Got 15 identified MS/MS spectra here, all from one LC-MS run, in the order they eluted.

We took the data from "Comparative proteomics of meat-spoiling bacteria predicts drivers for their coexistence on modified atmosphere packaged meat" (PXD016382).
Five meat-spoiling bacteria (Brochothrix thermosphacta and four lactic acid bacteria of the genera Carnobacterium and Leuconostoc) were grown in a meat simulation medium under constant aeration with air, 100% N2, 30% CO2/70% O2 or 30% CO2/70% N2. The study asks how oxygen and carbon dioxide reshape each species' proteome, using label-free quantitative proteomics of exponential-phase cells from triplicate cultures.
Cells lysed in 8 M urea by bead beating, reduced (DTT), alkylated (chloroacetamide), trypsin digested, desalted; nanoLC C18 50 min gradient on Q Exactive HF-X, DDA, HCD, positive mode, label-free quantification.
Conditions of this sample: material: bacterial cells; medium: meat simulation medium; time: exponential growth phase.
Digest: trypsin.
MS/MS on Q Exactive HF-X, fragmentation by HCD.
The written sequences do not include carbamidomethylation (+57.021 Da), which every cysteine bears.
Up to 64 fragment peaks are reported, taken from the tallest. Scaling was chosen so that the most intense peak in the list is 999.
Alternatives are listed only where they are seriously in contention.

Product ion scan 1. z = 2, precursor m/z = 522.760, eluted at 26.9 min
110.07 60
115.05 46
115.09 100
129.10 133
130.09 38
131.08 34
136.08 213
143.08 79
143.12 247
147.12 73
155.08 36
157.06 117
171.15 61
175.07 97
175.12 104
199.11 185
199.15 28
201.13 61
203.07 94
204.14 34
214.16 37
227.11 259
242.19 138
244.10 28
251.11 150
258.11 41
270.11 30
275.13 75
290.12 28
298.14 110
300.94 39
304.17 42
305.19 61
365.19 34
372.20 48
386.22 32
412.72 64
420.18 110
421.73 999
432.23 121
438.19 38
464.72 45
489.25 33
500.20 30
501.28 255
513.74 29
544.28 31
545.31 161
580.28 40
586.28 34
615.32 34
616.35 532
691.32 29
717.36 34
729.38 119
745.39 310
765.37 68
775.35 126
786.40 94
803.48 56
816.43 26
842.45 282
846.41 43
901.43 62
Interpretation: SDPEAIQER
Match confidence: 0.99
Lower-ranked matches: none close
Annotation: a2 at 175.07 | y1 at 175.12 | int PE-28 at 199.11 | b2 at 203.07 | int PE at 227.11 | int PEA at 298.14 | y2 at 304.17 | y7-18^2+ at 412.72 | y7^2+ at 421.73 | y3 at 432.23 | b5 at 500.20 | y4 at 545.31 | y5 at 616.35 | y6 at 745.39 | y7 at 842.45

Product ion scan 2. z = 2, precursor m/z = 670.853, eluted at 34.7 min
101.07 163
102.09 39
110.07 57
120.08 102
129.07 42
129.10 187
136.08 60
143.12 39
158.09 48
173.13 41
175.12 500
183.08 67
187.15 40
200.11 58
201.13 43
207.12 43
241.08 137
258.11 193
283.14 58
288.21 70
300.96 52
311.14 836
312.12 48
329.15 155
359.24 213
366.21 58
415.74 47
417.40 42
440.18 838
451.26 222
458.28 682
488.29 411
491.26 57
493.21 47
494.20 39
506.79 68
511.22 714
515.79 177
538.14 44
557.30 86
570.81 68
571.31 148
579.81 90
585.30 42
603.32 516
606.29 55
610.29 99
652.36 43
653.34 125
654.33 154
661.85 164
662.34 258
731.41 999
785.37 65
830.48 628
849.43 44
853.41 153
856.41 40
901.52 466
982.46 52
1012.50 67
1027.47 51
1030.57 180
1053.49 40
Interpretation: (pyro)-QAQEAVKDEAIR
Match confidence: 0.99
Lower-ranked matches: none close
Annotation: imm Q at 101.07 | y1-17 at 158.09 | y1 at 175.12 | b2 at 183.08 | int AQ at 200.11 | int QE at 258.11 | a3 at 283.14 | y2 at 288.21 | b3 at 311.14 | int AQE at 329.15 | y3 at 359.24 | y6^2+ at 366.21 | y7^2+ at 415.74 | b4 at 440.18 | y8^2+ at 451.26 | y4 at 488.29 | b5-18 at 493.21 | b5-17 at 494.20 | y9-18^2+ at 506.79 | b5 at 511.22 | y9^2+ at 515.79 | y10-18^2+ at 570.81 | y10-17^2+ at 571.31 | y10^2+ at 579.81 | y5 at 603.32 | b6 at 610.29 | precursor-18^2+ at 661.85 | precursor-17^2+ at 662.34 | y6 at 731.41 | y7 at 830.48 | b8 at 853.41 | y8 at 901.52 | b9 at 982.46 | y9 at 1030.57 | b10 at 1053.49

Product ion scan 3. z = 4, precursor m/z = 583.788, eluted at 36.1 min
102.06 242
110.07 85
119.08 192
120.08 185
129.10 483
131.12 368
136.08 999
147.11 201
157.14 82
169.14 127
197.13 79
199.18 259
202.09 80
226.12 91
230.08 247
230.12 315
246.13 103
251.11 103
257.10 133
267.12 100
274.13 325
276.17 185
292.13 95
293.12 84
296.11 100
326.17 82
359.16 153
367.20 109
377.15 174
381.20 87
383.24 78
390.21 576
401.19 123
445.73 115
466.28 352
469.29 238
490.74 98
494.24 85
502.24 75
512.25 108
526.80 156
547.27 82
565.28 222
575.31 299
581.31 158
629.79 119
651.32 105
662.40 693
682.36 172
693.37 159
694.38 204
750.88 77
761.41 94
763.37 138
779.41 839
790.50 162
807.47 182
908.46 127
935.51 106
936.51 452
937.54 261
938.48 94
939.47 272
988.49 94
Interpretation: LCYQNKPVEEYEPTDYRK
Match confidence: 0.90
Lower-ranked matches: none close
Annotation: imm E at 102.06 | y1-18 at 129.10 | imm Y at 136.08 | y1 at 147.11 | a2 at 246.13 | b2 at 274.13 | int PVE at 326.17 | y6^2+ at 390.21 | y7-18^2+ at 445.73 | y3 at 466.28 | y4 at 581.31 | y5 at 682.36 | y6-18 at 761.41 | y12^2+ at 763.37 | y6 at 779.41 | y7 at 908.46 | y15-18^2+ at 939.47
Looks chimeric with: NDFKPVVGYK (2+, m/z 583.82): b2 at 230.08 | y3 at 367.20 | b3 at 377.15 | y6 at 662.40 | y7 at 790.50

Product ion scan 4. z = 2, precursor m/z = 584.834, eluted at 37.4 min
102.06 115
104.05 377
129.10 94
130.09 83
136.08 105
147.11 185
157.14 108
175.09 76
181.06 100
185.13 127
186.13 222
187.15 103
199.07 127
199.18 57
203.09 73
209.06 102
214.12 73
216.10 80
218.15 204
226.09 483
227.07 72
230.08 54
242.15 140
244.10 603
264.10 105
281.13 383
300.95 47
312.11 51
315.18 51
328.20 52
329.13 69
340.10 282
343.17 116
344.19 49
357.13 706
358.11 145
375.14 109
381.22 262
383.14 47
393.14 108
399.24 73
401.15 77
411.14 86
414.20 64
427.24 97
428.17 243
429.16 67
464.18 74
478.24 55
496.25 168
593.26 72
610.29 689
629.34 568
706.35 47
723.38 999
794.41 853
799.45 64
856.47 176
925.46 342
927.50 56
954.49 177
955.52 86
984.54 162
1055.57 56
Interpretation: IAGAGGLPVGSGGR
Match confidence: 0.90
Lower-ranked matches: none close
Annotation: a2 at 157.14 | b2 at 185.13 | b3 at 242.15 | y7^2+ at 315.18 | a6 at 399.24 | b6 at 427.24 | y7 at 629.34 | y9 at 799.45 | y10 at 856.47 | y11 at 927.50 | y12 at 984.54 | y13 at 1055.57
Looks chimeric with: ENMALNDYAK (2+, m/z 584.78): y1 at 147.11 | y2 at 218.15 | b2 at 244.10 | b3 at 375.14 | y3 at 381.22 | y4 at 496.25 | y5 at 610.29 | y6 at 723.38 | y7 at 794.41 | y8 at 925.46

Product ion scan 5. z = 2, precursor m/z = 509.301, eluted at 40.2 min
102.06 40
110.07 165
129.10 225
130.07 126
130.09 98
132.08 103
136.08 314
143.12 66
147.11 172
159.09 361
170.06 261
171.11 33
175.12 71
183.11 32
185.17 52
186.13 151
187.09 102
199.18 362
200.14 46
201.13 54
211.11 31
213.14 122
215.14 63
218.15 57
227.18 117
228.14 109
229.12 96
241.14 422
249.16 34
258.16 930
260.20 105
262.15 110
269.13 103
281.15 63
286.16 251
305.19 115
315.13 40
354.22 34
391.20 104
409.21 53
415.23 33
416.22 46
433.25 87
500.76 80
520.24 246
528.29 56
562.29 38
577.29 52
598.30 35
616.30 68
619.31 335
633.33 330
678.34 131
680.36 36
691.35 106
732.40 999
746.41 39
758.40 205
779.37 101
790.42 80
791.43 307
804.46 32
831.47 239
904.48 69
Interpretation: LIITSDVEK
Match confidence: 0.90
Lower-ranked matches: none close
Annotation: imm E at 102.06 | y1-18 at 129.10 | y1-17 at 130.09 | y1 at 147.11 | a2 at 199.18 | b2 at 227.18 | y5 at 577.29 | y6 at 678.34 | y7 at 791.43
Looks chimeric with: AKDTAEYIIEESR (3+, m/z 508.93): y1 at 175.12 | b2 at 200.14 | y2 at 262.15 | y3 at 391.20 | b4 at 416.22 | y4 at 520.24 | b6 at 616.30 | y5 at 633.33 | y6 at 746.41 | b7 at 779.37

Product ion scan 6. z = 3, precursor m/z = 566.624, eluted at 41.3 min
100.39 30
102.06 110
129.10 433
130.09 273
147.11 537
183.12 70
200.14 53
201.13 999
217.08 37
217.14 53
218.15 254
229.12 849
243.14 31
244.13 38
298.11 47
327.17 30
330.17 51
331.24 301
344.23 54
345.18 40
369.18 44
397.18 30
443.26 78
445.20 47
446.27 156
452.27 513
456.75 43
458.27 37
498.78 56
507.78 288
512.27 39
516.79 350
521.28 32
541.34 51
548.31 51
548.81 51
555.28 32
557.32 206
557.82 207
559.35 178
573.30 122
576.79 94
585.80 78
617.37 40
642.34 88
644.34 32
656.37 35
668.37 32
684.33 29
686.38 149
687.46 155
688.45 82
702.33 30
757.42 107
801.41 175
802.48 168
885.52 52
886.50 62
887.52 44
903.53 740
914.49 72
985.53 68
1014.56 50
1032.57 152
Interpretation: EGEVIEEGTHESLLR
Match confidence: 0.90
Lower-ranked matches: none close
Annotation: a1 at 102.06 | b3-18 at 298.11 | b4-18 at 397.18 | y8^2+ at 456.75 | y9-18^2+ at 512.27 | y9^2+ at 521.28 | y10-18^2+ at 576.79 | y10^2+ at 585.80 | y5 at 617.37 | y11^2+ at 642.34

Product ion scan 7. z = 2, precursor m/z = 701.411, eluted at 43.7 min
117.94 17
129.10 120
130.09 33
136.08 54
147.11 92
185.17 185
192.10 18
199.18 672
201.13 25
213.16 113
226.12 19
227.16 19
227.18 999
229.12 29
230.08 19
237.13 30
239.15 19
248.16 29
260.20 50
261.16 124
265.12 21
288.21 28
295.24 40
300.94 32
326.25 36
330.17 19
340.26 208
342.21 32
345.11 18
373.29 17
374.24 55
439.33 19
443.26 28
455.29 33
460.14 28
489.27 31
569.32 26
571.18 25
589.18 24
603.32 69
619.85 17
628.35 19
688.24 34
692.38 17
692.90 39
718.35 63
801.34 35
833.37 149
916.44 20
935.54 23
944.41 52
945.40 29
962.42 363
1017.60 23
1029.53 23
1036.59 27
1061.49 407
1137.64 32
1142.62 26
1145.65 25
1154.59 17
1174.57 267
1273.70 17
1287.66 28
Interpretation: KQQSEVSELLLK
Match confidence: 0.90
Lower-ranked matches: none close
Annotation: y1-18 at 129.10 | y1-17 at 130.09 | y1 at 147.11 | b2-18 at 239.15 | y2 at 260.20 | y3 at 373.29 | b11-17^2+ at 619.85 | b11^2+ at 628.35 | precursor-17^2+ at 692.90 | b8 at 916.44 | y9 at 1017.60 | b9 at 1029.53 | b10 at 1142.62 | y10 at 1145.65 | y11 at 1273.70
Looks chimeric with: ILIVEDDNDINK (2+, m/z 700.88): b2 at 227.18 | y2 at 261.16 | b3 at 340.26 | y3 at 374.24 | b4 at 439.33 | y4 at 489.27 | y5 at 603.32 | y6 at 718.35 | y7 at 833.37 | y8 at 962.42 | y9 at 1061.49 | y10 at 1174.57 | y11 at 1287.66

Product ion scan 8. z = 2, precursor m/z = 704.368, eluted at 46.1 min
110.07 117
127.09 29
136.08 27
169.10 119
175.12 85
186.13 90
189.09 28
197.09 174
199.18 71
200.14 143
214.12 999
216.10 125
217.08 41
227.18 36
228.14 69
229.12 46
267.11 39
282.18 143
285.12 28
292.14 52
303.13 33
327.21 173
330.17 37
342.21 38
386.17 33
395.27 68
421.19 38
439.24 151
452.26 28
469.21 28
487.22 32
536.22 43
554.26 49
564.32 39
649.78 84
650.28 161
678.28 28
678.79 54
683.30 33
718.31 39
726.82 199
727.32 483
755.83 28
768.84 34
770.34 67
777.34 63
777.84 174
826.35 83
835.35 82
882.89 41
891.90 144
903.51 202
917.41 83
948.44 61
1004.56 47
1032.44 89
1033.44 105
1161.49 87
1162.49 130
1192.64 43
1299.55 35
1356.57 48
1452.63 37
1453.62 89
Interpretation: TNSTTPEIAAAFGK
Match confidence: 0.90
Lower-ranked matches: none close
Annotation: y2-18 at 186.13 | b2 at 216.10 | b3-18 at 285.12 | b3 at 303.13 | b4-18 at 386.17 | y9^2+ at 452.26 | b5-18 at 487.22 | y6 at 564.32 | y9 at 903.51 | y10 at 1004.56 | y12 at 1192.64
Looks chimeric with: VNILDTPGHEDFSEDTYR (3+, m/z 703.34): y1 at 175.12 | b2 at 214.12 | b3 at 327.21 | y3 at 439.24 | y4 at 554.26 | y6 at 770.34 | y7 at 917.41 | y8 at 1032.44 | y9 at 1161.49 | y12 at 1452.63

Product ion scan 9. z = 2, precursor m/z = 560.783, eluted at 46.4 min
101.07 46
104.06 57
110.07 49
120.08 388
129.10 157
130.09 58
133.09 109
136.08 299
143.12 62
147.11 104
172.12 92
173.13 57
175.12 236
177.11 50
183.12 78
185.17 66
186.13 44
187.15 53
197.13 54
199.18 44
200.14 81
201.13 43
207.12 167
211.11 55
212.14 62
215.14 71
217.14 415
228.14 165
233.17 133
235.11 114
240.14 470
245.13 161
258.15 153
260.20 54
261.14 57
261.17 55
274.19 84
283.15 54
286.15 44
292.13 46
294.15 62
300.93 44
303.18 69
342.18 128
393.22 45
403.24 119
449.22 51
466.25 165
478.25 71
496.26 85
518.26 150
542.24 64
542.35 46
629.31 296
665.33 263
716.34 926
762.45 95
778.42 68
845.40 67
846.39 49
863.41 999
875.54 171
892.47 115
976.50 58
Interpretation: GSIFSYYQR
Match confidence: 0.99
Lower-ranked matches: none close
Annotation: imm Q at 101.07 | imm F at 120.08 | imm Y at 136.08 | int SI-28 at 173.13 | y1 at 175.12 | int SI-18 at 183.12 | int SI at 201.13 | int FS-28 at 207.12 | int IF-28 at 233.17 | int FS at 235.11 | b3-18 at 240.14 | b3 at 258.15 | int IF at 261.17 | y2-17 at 286.15 | int YQ at 292.13 | y2 at 303.18 | y3-17 at 449.22 | y3 at 466.25 | y4 at 629.31 | y5 at 716.34 | y6-18 at 845.40 | y6-17 at 846.39 | y6 at 863.41 | y7 at 976.50

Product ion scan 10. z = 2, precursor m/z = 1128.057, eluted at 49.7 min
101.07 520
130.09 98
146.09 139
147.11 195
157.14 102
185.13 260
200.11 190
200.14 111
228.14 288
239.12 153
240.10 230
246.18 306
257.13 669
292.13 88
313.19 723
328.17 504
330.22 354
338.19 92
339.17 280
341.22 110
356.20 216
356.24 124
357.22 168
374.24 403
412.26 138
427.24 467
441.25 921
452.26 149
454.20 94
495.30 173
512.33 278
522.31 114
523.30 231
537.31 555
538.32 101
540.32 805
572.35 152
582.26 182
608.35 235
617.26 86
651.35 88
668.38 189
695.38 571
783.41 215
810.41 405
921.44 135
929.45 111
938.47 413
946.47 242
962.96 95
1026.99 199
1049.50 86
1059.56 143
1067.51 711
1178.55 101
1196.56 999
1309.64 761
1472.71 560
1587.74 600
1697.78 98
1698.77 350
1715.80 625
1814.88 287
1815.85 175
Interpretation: IAQQVQDYLEEQDSAYQVK
Match confidence: 0.99
Lower-ranked matches: none close
Annotation: imm Q at 101.07 | y1-17 at 130.09 | y1 at 147.11 | a2 at 157.14 | b2 at 185.13 | int AQ at 200.11 | int QV-28 at 200.14 | int QV at 228.14 | y2 at 246.18 | int QQ at 257.13 | int YQ at 292.13 | b3 at 313.19 | int AQQ at 328.17 | int QQV at 356.20 | y3-18 at 356.24 | y3-17 at 357.22 | y3 at 374.24 | int AQQV at 427.24 | b4 at 441.25 | a5 at 512.33 | b5-18 at 522.31 | b5-17 at 523.30 | y4 at 537.31 | b5 at 540.32 | y5 at 608.35 | b6-17 at 651.35 | b6 at 668.38 | y6 at 695.38 | b7 at 783.41 | y7 at 810.41 | y8-17 at 921.44 | b8-17 at 929.45 | y8 at 938.47 | b8 at 946.47 | y16-18^2+ at 962.96 | y17-18^2+ at 1026.99 | y9-18 at 1049.50 | b9 at 1059.56 | y9 at 1067.51 | y10-18 at 1178.55 | y10 at 1196.56 | y11 at 1309.64 | y12 at 1472.71 | y13 at 1587.74 | y14-18 at 1697.78 | y14-17 at 1698.77 | y14 at 1715.80 | y15 at 1814.88

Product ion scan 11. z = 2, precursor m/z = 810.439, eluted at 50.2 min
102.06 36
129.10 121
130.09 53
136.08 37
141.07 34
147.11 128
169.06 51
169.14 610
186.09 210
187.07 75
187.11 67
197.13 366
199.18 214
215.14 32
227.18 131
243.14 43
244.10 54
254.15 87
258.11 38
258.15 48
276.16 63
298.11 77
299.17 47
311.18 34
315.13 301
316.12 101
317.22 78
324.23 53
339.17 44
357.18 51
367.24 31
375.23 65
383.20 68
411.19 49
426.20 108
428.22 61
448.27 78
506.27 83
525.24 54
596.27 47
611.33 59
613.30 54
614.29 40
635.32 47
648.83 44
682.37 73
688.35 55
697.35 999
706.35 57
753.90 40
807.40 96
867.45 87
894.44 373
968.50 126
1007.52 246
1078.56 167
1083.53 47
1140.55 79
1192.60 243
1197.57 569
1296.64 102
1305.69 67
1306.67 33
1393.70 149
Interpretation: LLPVGGDTGQAYMGIK
Match confidence: 0.99
Lower-ranked matches: none close
Annotation: y1-18 at 129.10 | y1-17 at 130.09 | imm Y at 136.08 | y1 at 147.11 | int PV-28 at 169.14 | int PV at 197.13 | a2 at 199.18 | b2 at 227.18 | int PVG at 254.15 | int PVGG at 311.18 | y3 at 317.22 | b3 at 324.23 | int LPVG at 367.24 | int PVGGD at 426.20 | y4 at 448.27 | y5 at 611.33 | y13^2+ at 648.83 | y6 at 682.37 | y14-18^2+ at 688.35 | y14^2+ at 697.35 | y15^2+ at 753.90 | y8 at 867.45 | y9 at 968.50 | y10 at 1083.53 | y11 at 1140.55 | y12 at 1197.57 | y13 at 1296.64 | y14 at 1393.70
Looks chimeric with: ANELNALSTAEMVEK (2+, m/z 810.41): b2 at 186.09 | y2 at 276.16 | b3 at 315.13 | y3 at 375.23 | b4 at 428.22 | y4 at 506.27 | b6 at 613.30 | y5 at 635.32 | y6 at 706.35 | y7 at 807.40 | y8 at 894.44 | y9 at 1007.52 | y10 at 1078.56 | y11 at 1192.60 | y12 at 1305.69

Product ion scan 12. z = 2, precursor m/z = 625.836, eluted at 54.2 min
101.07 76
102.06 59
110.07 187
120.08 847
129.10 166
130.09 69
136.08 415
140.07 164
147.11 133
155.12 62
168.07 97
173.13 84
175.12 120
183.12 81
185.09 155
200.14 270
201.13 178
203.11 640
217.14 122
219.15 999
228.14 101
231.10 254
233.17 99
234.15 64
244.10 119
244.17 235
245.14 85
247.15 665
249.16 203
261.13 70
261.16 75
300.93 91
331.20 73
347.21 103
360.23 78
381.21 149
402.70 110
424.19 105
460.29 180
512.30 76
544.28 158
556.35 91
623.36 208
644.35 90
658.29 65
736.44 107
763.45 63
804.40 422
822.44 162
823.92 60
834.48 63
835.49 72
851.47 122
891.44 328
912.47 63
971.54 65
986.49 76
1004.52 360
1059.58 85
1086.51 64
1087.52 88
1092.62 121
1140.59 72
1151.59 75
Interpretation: VFLSPYYFSK
Match confidence: 0.99
Lower-ranked matches: none close
Annotation: imm F at 120.08 | y1-18 at 129.10 | y1-17 at 130.09 | imm Y at 136.08 | y1 at 147.11 | int LS-28 at 173.13 | int LS-18 at 183.12 | int SP at 185.09 | int LS at 201.13 | a2 at 219.15 | int FL-28 at 233.17 | y2 at 234.15 | b2 at 247.15 | int PY at 261.13 | int FL at 261.16 | b3 at 360.23 | y3 at 381.21 | y6^2+ at 402.70 | int PYY at 424.19 | y4 at 544.28 | y6 at 804.40 | y7 at 891.44 | y8 at 1004.52 | y9 at 1151.59
Looks chimeric with: TEGDAIDLSHALAFTSPK (3+, m/z 624.99): b2 at 231.10 | y2 at 244.17 | y3 at 331.20 | y7 at 763.45 | y8 at 834.48 | y9 at 971.54

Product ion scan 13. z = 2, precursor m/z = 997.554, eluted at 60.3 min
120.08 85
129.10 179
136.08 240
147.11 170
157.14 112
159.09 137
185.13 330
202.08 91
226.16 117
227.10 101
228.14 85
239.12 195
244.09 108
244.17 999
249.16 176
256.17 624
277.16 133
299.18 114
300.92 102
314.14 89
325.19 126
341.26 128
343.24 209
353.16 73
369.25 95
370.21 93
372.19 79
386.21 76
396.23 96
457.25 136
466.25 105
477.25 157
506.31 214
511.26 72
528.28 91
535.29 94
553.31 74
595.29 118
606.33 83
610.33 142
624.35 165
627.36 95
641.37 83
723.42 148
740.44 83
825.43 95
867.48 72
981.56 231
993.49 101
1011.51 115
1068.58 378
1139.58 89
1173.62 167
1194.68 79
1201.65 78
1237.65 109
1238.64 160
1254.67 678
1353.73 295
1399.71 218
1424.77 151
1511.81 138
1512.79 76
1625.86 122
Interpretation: LAALNSAVWSGGTFIYVPK
Match confidence: 0.99
Lower-ranked matches: none close
Annotation: imm F at 120.08 | y1-18 at 129.10 | imm Y at 136.08 | y1 at 147.11 | a2 at 157.14 | imm W at 159.09 | b2 at 185.13 | int NS at 202.08 | y2-18 at 226.16 | int LN at 228.14 | y2 at 244.17 | int IY-28 at 249.16 | b3 at 256.17 | int IY at 277.16 | int ALN at 299.18 | a4 at 341.26 | y3 at 343.24 | b4 at 369.25 | int AALN at 370.21 | int NSAV at 372.19 | int ALNS at 386.21 | y4 at 506.31 | b6-17 at 553.31 | b7-17 at 624.35 | b7 at 641.37 | b8-17 at 723.42 | b8 at 740.44 | y9 at 981.56 | y10 at 1068.58 | y11-17 at 1237.65 | y11-17 M+1 at 1238.64 | y11 at 1254.67 | y12 at 1353.73 | y13 at 1424.77 | y14 at 1511.81 | y15 at 1625.86

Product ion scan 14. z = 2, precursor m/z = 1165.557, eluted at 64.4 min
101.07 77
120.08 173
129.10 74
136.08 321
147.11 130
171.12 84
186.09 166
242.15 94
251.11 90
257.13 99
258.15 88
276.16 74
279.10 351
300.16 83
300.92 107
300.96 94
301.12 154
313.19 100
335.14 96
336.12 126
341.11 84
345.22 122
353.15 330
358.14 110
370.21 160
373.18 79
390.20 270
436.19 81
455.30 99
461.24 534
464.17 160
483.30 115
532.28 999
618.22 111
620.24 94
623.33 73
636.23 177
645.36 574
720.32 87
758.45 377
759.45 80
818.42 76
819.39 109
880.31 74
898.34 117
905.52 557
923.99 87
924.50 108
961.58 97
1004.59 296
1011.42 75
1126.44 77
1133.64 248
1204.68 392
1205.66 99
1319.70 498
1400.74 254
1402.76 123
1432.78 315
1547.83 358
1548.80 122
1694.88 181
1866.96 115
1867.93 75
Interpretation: YDGQGDFDLDAEVFLLAANEK
Match confidence: 0.99
Lower-ranked matches: none close
Annotation: imm Q at 101.07 | imm F at 120.08 | y1-18 at 129.10 | imm Y at 136.08 | y1 at 147.11 | int GQ at 186.09 | a2 at 251.11 | int AAN at 257.13 | y2-18 at 258.15 | y2 at 276.16 | b2 at 279.10 | int LDA at 300.16 | int DGQ at 301.12 | b3 at 336.12 | int DGQG at 358.14 | int LAAN at 370.21 | y3-17 at 373.18 | y3 at 390.20 | y4 at 461.24 | y5 at 532.28 | b6-18 at 618.22 | b6 at 636.23 | y6 at 645.36 | y7 at 758.45 | b8-18 at 880.31 | b8 at 898.34 | y8 at 905.52 | y9 at 1004.59 | b9 at 1011.42 | b10 at 1126.44 | y10 at 1133.64 | y11 at 1204.68 | y12 at 1319.70 | y13 at 1432.78 | y14 at 1547.83 | y15 at 1694.88 | y17 at 1866.96

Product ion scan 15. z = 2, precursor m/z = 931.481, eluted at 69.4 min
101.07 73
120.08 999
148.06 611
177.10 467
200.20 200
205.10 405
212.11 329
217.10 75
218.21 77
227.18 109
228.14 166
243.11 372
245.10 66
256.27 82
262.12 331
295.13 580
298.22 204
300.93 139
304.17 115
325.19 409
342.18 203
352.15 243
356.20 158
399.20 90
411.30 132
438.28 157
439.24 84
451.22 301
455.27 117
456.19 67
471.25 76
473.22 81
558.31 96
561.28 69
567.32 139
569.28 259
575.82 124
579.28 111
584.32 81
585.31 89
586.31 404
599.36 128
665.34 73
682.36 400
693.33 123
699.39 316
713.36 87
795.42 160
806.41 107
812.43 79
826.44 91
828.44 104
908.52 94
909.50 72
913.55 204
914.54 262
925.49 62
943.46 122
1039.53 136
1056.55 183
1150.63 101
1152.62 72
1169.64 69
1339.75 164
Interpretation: FNPNLIEDILNQVGFE
Match confidence: 0.99
Lower-ranked matches: none close
Annotation: imm Q at 101.07 | imm F at 120.08 | y1 at 148.06 | int GF-28 at 177.10 | int GF at 205.10 | int NP at 212.11 | int LI at 227.18 | int NL at 228.14 | int NQ at 243.11 | b2-17 at 245.10 | b2 at 262.12 | y2 at 295.13 | int VGF at 304.17 | int PNL at 325.19 | int NQV at 342.18 | y3 at 352.15 | int LNQ at 356.20 | int NQVG at 399.20 | int NPNL at 439.24 | y4 at 451.22 | int LNQV at 455.27 | b4-17 at 456.19 | int LIED at 471.25 | b4 at 473.22 | a5 at 558.31 | y5-18 at 561.28 | int PNLIE at 567.32 | b5-17 at 569.28 | y5 at 579.28 | b5 at 586.31 | y6 at 693.33 | b6 at 699.39 | b7 at 828.44 | b8 at 943.46 | b9-17 at 1039.53 | b9 at 1056.55 | b10-17 at 1152.62 | b10 at 1169.64